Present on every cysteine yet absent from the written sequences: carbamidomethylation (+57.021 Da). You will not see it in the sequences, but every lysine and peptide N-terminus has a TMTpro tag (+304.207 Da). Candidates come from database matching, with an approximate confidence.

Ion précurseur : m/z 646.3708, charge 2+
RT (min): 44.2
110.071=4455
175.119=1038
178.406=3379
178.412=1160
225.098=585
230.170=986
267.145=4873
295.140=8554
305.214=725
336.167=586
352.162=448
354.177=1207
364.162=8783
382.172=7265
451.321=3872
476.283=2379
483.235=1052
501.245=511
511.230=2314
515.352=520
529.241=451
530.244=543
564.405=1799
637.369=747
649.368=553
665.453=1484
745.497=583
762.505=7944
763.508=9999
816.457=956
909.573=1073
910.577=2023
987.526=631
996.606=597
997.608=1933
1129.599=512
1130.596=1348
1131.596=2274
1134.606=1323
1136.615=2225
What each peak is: y(1)+ at 175.119, y(4)+ at 476.283, b(2)+ at 515.352, b(4)+ at 816.457, precursor-H2O++ at 637.369, cleaved tag at 305.214
Call: PLWDTSLR
Match confidence: tentative, 50%

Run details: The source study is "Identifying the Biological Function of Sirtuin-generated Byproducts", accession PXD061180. Organism of origin: Homo sapiens. Conditions of this sample: strain: HCT116; material: cell lysate; extract: soluble fraction after 48-58 °C heat gradient; multiplexed treatments: water control, O-acetyl-ADP-ribose, ADP-ribose, nicotinamide, NAD, AMP (1 mM each). The digest was prepared with trypsin. Instrument: Orbitrap Fusion Lumos; fragmentation: HCD.